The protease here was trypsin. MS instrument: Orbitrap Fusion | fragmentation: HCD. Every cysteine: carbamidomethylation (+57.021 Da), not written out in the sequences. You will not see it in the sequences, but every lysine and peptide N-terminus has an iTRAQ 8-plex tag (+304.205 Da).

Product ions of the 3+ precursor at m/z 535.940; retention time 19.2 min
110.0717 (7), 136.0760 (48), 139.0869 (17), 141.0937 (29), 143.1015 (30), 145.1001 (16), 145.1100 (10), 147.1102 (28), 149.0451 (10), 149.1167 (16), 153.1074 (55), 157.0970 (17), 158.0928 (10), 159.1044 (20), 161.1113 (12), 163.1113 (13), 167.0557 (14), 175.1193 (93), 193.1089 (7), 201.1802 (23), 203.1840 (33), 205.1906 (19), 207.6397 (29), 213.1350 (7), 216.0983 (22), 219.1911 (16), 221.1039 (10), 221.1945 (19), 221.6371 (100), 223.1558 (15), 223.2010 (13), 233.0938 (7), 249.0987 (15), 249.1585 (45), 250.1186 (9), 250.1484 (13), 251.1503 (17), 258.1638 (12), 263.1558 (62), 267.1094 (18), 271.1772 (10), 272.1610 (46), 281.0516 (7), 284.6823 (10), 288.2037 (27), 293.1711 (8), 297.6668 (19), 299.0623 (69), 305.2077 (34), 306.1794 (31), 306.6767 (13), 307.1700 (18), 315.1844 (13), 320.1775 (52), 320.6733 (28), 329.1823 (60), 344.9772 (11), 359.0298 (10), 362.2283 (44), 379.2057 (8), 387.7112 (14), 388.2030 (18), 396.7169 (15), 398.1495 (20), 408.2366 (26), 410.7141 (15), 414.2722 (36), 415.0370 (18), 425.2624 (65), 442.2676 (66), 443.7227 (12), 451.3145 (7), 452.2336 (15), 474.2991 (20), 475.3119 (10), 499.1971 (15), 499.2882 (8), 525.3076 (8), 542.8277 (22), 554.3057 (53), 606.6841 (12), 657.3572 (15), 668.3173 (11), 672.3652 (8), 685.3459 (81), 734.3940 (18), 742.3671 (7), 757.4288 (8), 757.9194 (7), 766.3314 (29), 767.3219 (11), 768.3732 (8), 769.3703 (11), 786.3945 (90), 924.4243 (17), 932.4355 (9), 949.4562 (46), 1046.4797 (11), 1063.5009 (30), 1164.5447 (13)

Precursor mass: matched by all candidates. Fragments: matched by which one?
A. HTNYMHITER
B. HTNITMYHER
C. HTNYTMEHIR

Final answer: C, HTNYTMEHIR.

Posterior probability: 0.99
Annotation: y1 +R 175.1193; y2 +I 288.2037; y3 +H 425.2624; y3++ 213.1350; y4 +E 554.3057; y5 +M 685.3459; y6 +T 786.3945; y7 +Y 949.4562; y8 +N 1063.5009; y9 +T 1164.5447; b1 +H 442.2676; b1++ 221.6371; b2++ +T 272.1610; b3 +N 657.3572; b3++ 329.1823; b4++ +Y 410.7141; y1-NH3 158.0928; y2-NH3 271.1772; y3-NH3 408.2366; y5-NH3 668.3173; y6-NH3 769.3703; y7-NH3 932.4355; y8-NH3 1046.4797; b2-H2O 525.3076; b2-H2O++ 263.1558; b3-H2O++ 320.1775; b3-NH3++ 320.6733; b5-H2O++ 452.2336; a1 414.2722; TN internal 216.0983; HI-CO internal 223.1558; TM internal 233.0938; EH-H2O internal 249.0987; HI internal 251.1503; EH internal 267.1094; MEH internal 398.1495; TMEH internal 499.1971; H immonium 110.0717; Y immonium 136.0760